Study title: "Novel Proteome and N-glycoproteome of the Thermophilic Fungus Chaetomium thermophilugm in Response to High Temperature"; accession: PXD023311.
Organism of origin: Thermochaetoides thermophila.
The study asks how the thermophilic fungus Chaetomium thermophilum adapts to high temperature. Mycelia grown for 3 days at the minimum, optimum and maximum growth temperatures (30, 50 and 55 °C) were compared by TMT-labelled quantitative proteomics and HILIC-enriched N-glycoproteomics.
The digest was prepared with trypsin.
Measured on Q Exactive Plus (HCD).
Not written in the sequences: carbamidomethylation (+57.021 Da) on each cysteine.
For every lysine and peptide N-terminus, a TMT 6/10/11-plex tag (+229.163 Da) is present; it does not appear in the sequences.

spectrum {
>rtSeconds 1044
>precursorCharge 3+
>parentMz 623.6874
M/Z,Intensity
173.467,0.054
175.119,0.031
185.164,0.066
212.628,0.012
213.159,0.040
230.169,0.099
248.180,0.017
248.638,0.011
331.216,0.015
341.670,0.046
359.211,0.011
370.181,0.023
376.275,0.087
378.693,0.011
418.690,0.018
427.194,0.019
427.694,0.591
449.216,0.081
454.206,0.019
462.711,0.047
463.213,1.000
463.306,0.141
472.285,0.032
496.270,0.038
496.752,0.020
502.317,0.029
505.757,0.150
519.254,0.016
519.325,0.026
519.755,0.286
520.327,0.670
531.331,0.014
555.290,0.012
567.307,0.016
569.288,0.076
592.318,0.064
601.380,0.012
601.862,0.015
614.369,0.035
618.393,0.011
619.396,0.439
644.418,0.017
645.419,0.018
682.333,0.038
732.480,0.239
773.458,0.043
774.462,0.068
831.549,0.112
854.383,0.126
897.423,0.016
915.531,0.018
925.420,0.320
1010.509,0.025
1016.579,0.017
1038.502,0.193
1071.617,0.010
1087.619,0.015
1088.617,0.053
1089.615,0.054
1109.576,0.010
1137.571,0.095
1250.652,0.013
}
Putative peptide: EHADGDAIVIVGSK
Probability correct: 99%
Close rivals: none found
Mods: only the fixed ones
Molecular formula: C76[13C]8H139N19[15N]2O26
Calculated monoisotopic mass: 1868.0409 Da
Explained intensity: 83%
Bonds covered: 13 of 13
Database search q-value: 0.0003
Protein match: Putative SCP160 protein (CTHT_0044100, G0S906)
Residues: 1242-1255
Species: Chaetomium thermophilum
Precursor neutral mass: 1868.040 Da
Peak assignments: 185.164 -> internal-IV-CO; 213.159 -> internal-IV; 230.169 -> cleaved tag; 248.638 -> b2++; 331.216 -> a1; 341.670 -> b4++; 359.211 -> b1; 370.181 -> b5++; 376.275 -> y1; 418.690 -> b6-H2O++; 427.694 -> b6++; 454.206 -> b7-H2O++; 463.213 -> b7++; 463.306 -> y2; 496.270 -> b2; 502.317 -> y3-H2O; 519.755 -> b8++; 520.327 -> y3; 567.307 -> b3; 569.288 -> b9++; 601.380 -> y4-H2O; 619.396 -> y4; 682.333 -> b4; 732.480 -> y5; 831.549 -> y6; 854.383 -> b6; 897.423 -> a7; 925.420 -> b7; 1010.509 -> a8; 1038.502 -> b8; 1109.576 -> a9; 1137.571 -> b9; 1250.652 -> b10